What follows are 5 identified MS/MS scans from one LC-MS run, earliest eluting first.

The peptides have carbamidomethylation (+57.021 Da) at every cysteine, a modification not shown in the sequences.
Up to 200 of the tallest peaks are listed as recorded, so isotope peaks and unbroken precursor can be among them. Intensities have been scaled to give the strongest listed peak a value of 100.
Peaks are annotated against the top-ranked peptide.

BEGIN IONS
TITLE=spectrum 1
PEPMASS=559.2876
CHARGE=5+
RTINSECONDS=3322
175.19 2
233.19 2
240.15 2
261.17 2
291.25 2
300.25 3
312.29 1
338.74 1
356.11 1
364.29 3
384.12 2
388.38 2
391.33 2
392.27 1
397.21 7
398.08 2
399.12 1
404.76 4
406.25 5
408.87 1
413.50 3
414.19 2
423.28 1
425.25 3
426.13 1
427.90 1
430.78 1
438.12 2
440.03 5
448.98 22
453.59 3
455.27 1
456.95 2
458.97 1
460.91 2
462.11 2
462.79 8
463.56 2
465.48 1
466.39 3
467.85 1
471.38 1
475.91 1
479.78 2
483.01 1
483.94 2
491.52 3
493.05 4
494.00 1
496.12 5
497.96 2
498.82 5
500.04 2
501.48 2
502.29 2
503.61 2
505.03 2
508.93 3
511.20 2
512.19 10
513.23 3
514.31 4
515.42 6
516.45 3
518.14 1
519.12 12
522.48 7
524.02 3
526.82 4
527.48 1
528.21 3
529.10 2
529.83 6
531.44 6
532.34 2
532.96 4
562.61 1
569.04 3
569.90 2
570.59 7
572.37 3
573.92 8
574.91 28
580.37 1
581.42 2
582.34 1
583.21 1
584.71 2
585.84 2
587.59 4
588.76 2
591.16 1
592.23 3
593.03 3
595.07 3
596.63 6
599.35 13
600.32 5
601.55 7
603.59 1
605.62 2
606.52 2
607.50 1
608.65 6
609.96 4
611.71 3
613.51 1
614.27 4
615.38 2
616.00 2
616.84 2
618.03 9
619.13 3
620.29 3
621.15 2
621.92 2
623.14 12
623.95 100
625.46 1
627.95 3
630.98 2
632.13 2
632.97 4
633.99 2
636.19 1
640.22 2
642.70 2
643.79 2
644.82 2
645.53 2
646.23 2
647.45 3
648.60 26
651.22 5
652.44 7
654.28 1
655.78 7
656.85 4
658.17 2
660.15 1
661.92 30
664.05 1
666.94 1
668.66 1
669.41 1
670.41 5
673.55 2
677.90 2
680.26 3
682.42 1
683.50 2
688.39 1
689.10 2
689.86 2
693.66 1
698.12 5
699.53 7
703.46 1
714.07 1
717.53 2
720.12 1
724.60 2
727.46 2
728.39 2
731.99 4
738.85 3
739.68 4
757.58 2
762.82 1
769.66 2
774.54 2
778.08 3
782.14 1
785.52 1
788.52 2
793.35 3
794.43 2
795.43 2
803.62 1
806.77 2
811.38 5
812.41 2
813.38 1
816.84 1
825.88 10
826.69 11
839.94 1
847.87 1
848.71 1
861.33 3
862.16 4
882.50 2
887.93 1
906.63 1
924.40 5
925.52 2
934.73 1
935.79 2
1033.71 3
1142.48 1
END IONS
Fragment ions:
| m/z | ion |
|---|---|
| 425.25 | y(3) |
| 512.19 | y(4) |
| 599.35 | y(5) |
| 727.46 | y(6) |
| 825.88 | y(13)²⁺ |
| 623.95 | y(15)³⁺ |
| 811.38 | b(7) |
| 924.40 | b(8) |
| 618.03 | y(15)-H2O³⁺ or y(15)-NH3³⁺ |
| 513.23 | y(4) isotope |
| 600.32 | y(5) isotope |
| 812.41 | b(7) isotope |
| 925.52 | b(8) isotope |
Ranking: {"DSTHEKLIFAPSRYQYEKSSLHR": "99%"}
Bonds covered: 7 of 22 | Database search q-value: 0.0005 | Stretches of unproven order: D1-L7, F9-A10, P11-E17, L21-R23

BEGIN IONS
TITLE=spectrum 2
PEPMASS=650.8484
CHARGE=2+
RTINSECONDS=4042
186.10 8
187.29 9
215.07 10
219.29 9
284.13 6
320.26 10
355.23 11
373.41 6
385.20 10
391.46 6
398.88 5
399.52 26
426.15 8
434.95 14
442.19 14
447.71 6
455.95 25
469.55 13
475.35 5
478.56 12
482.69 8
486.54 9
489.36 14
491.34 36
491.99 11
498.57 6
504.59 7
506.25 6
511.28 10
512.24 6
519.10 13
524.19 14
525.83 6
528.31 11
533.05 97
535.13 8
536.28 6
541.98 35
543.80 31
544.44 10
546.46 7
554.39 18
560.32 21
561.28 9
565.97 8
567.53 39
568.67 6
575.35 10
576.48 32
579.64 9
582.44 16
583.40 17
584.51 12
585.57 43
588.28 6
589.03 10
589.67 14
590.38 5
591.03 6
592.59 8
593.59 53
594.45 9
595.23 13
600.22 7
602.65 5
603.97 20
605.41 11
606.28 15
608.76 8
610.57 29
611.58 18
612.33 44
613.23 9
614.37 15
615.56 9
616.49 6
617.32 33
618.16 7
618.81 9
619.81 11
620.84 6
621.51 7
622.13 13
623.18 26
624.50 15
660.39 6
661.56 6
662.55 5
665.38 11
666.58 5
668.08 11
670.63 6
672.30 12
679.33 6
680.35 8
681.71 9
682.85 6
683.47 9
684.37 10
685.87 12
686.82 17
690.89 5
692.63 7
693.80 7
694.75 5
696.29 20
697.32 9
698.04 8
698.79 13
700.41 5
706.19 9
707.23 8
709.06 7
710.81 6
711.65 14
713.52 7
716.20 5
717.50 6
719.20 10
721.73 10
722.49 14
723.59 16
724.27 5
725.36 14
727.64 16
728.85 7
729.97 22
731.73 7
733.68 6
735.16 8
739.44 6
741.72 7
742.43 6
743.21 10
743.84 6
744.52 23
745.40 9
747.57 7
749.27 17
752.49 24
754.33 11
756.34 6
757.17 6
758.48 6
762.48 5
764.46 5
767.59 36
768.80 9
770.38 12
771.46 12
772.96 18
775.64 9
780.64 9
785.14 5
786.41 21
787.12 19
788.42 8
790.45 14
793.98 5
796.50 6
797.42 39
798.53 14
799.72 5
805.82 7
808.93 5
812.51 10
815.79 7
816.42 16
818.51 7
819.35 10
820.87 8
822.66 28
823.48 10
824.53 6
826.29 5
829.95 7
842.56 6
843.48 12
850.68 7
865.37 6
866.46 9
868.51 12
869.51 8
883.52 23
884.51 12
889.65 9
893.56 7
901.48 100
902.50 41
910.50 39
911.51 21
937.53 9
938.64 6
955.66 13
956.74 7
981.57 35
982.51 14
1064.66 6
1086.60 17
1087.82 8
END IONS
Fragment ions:
| m/z | ion |
|---|---|
| 219.29 | y(2) |
| 320.26 | y(3) |
| 901.48 | y(8) |
| 1086.60 | y(10) |
| 543.80 | y(10)²⁺ |
| 593.59 | y(11)²⁺ |
| 215.07 | b(2) |
| 660.39 | b(6) |
| 797.42 | b(7) |
| 910.50 | b(8) |
| 981.57 | b(9) |
| 491.34 | b(9)²⁺ |
| 541.98 | b(10)²⁺ |
| 585.57 | b(11)²⁺ |
| 893.56 | b(8)-NH3 |
| 1064.66 | b(10)-H2O |
| 798.53 | b(7) isotope |
| 902.50 | y(8) isotope |
| 911.51 | b(8) isotope |
| 982.51 | b(9) isotope |
Ranking: {"DVGKPYHIATSL": "99%"}
Bonds covered: 9 of 11 | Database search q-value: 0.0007 | Stretches of unproven order: G3-K4, P5-Y6

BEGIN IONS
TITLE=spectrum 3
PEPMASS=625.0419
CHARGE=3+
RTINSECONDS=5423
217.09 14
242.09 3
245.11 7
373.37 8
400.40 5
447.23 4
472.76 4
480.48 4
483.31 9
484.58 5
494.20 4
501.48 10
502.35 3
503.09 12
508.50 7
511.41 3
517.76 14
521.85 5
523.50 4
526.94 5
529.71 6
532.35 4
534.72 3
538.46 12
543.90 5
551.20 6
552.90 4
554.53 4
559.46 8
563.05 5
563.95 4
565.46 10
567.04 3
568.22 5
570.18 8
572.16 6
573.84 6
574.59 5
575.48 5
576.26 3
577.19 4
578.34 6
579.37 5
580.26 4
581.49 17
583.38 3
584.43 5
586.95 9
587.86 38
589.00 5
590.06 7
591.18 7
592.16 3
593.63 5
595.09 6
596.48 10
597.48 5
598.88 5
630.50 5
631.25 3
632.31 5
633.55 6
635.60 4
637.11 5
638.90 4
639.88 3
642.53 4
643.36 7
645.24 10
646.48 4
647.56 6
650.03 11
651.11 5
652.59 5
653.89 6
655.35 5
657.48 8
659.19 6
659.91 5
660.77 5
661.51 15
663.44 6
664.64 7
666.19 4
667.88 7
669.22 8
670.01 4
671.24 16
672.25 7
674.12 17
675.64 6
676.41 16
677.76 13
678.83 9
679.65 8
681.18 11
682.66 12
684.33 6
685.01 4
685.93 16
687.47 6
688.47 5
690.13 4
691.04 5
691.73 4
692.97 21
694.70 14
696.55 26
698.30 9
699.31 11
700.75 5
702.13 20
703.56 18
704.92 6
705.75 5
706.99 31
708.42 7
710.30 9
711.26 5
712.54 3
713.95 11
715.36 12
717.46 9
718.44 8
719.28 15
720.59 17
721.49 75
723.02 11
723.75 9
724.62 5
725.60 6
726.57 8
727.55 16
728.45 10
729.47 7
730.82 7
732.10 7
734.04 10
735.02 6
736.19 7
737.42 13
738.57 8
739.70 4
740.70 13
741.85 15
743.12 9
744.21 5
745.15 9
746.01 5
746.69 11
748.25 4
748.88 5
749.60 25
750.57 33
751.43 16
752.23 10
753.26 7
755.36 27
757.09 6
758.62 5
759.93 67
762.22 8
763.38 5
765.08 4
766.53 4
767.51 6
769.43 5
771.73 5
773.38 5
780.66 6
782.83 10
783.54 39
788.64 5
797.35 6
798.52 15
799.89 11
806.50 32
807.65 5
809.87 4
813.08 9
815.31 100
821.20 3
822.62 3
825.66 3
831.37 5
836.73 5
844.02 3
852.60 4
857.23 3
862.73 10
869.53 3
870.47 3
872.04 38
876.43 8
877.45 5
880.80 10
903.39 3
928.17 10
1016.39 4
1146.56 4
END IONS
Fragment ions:
| m/z | ion |
|---|---|
| 373.37 | y(3) |
| 501.48 | y(4) |
| 727.55 | y(6) |
| 798.52 | y(7) |
| 750.57 | y(13)²⁺ |
| 876.43 | b(7) |
| 503.09 | b(8)²⁺ |
| 538.46 | b(9)²⁺ |
| 1146.56 | b(10) |
| 596.48 | y(5)-H2O |
| 217.09 | a(2) |
| 581.49 | y(15)³⁺ or b(15)³⁺ |
| 815.31 | y(14)²⁺ or b(14)²⁺ |
| 862.73 | b(15)-H2O²⁺ or y(15)-H2O²⁺ |
| 502.35 | y(4) isotope |
| 597.48 | y(5)-H2O isotope |
| 728.45 | y(6) isotope |
| 877.45 | b(7) isotope |
Ranking: {"MLEARFQQAALLKKLL": "99%"}
Bonds covered: 7 of 15 | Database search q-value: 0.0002 | Stretches of unproven order: M1-E3, A4-Q7, K14-L16

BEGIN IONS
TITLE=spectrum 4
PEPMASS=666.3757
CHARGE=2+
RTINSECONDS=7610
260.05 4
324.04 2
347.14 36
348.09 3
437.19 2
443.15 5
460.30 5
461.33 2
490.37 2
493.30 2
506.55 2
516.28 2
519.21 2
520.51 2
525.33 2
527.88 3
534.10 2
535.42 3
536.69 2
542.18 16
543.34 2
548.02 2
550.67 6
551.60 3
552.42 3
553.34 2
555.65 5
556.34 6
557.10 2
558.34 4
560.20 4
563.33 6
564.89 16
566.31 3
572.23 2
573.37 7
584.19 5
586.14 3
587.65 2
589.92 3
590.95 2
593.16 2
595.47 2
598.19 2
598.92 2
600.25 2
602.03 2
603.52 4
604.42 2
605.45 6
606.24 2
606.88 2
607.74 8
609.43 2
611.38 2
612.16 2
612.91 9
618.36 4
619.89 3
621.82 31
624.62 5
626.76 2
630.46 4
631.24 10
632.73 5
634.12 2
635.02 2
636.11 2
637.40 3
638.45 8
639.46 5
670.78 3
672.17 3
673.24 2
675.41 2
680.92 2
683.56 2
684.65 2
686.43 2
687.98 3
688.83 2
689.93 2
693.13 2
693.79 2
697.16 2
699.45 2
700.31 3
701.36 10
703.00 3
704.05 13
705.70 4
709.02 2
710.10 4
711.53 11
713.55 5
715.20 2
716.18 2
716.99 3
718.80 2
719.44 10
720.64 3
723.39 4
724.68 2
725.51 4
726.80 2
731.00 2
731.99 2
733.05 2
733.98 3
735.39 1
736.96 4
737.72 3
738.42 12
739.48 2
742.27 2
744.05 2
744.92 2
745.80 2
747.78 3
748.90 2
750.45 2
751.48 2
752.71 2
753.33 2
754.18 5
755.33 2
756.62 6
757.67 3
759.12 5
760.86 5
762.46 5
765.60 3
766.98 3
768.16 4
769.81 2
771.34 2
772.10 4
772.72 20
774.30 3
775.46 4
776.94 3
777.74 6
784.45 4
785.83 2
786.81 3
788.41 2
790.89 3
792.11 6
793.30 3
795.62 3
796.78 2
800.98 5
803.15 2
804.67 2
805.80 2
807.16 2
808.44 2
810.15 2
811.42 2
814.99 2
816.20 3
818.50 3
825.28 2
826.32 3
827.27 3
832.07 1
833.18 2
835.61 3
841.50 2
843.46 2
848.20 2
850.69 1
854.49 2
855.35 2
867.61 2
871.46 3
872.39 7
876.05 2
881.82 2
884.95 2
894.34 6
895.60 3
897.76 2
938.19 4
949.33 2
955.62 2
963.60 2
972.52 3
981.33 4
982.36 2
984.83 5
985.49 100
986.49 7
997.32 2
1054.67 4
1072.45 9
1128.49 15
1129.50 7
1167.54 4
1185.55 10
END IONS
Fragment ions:
| m/z | ion |
|---|---|
| 260.05 | y(2) |
| 347.14 | y(3) |
| 460.30 | y(4) |
| 573.37 | y(5) |
| 701.36 | y(6) |
| 871.46 | y(8) |
| 972.52 | y(9) |
| 560.20 | b(5) |
| 631.24 | b(6) |
| 872.39 | b(8) |
| 985.49 | b(9) |
| 1072.45 | b(10) |
| 1185.55 | b(11) |
| 542.18 | b(5)-H2O |
| 461.33 | y(4) isotope |
| 543.34 | b(5)-H2O isotope |
| 986.49 | b(9) isotope |
Ranking: {"(ac)-STETVAKLLSLQ": "99%"}
Bonds covered: 9 of 11 | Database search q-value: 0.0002 | Stretches of unproven order: S1-E3

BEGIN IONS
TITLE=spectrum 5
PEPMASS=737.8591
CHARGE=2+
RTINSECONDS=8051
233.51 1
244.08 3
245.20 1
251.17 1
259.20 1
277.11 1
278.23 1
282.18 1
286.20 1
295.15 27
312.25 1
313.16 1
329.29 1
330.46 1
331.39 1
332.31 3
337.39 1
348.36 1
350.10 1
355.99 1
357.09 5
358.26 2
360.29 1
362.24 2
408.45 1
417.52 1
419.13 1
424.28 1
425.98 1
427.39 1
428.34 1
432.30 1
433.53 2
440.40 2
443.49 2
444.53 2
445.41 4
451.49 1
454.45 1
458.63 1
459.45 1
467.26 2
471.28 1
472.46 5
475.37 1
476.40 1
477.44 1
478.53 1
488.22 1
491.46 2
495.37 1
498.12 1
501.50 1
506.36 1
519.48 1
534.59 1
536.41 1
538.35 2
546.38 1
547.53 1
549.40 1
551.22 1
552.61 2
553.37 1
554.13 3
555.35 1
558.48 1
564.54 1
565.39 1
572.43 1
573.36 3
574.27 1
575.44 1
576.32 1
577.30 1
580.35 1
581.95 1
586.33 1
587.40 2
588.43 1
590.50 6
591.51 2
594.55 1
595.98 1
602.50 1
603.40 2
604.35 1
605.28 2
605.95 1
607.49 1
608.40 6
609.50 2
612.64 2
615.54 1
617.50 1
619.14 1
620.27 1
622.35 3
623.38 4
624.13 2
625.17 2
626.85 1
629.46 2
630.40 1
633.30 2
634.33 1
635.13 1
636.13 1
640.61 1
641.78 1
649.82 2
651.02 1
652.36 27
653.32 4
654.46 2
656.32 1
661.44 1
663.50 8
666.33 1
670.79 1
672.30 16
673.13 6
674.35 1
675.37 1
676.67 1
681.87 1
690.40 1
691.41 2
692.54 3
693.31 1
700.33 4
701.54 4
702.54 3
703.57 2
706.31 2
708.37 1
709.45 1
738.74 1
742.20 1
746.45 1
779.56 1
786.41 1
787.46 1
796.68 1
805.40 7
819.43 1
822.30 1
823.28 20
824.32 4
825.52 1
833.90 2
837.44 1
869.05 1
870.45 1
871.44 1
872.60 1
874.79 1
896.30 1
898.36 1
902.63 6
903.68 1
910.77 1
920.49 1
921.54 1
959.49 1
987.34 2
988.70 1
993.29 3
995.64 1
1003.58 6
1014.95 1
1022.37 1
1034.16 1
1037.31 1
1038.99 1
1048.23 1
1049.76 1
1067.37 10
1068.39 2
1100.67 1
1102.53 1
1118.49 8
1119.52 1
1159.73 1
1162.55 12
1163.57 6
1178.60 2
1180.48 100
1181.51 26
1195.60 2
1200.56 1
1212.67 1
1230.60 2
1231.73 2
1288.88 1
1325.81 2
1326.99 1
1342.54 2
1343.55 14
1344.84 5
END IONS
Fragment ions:
| m/z | ion |
|---|---|
| 295.15 | y(2) |
| 652.36 | y(5) |
| 1003.58 | y(8) |
| 1118.49 | y(9) |
| 244.08 | b(3) |
| 357.09 | b(4) |
| 823.28 | b(8) |
| 1067.37 | b(10) |
| 1180.48 | b(11) |
| 1343.55 | b(12) |
| 805.40 | b(8)-H2O |
| 1162.55 | b(11)-H2O |
| 653.32 | y(5) isotope |
| 824.32 | b(8) isotope |
| 1068.39 | b(10) isotope |
| 1119.52 | y(9) isotope |
| 1163.57 | b(11)-H2O isotope |
| 1181.51 | b(11) isotope |
Ranking: {"DAGIDTYSPFIYL": "99%"}
Bonds covered: 7 of 12 | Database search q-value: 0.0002 | Stretches of unproven order: D1-G3, T6-S8, P9-F10

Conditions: The material is from Schizosaccharomyces pombe OY26. Experimental condition: strain: oy26; material: whole cell lysate; extract: in-gel digest with AspN. Digestion enzyme: Asp-N. Note that the data were acquired on LTQ Orbitrap Elite with CID fragmentation. Fragment tolerance: 0.5 m/z.